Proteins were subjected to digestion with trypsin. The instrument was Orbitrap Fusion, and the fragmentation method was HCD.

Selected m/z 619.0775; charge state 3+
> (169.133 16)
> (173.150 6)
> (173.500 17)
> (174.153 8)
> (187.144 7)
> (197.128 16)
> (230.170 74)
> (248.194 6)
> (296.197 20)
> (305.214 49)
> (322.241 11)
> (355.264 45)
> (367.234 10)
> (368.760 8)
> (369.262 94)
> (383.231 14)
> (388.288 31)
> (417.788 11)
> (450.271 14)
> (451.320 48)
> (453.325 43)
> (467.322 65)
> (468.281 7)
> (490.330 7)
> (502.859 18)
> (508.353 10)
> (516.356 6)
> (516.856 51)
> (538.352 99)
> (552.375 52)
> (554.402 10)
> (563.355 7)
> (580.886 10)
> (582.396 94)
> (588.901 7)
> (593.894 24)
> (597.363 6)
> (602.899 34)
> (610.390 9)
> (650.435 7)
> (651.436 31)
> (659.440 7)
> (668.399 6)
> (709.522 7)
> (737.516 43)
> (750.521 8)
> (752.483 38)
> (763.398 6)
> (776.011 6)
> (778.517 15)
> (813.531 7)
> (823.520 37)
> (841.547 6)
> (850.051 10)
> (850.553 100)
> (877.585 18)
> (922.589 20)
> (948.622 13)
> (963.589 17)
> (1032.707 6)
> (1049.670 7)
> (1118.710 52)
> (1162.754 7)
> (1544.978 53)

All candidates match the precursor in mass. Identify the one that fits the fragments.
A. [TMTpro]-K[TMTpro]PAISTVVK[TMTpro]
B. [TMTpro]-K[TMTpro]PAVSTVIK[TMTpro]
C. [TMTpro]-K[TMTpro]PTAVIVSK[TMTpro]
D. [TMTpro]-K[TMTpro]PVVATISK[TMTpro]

D. Matched ions (b and y): 5 for A, 5 for B, 7 for C and 16 for D.

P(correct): 99%
Interpreted peaks:
internal PV-CO	169.133
internal PV	197.128
internal PVV	296.197
tag ion	305.214
internal PVVA	367.234
b1++	369.262
b2++	417.788
y1	451.320
b3++	467.322
internal PVVAT	468.281
b4++	516.856
y2	538.352
b5++	552.375
b6-H2O++	593.894
b6++	602.899
b7-H2O++	650.435
y3	651.436
b7++	659.440
a1	709.522
b1	737.516
y4	752.483
y5	823.520
y6	922.589
b4	1032.707
y8	1118.710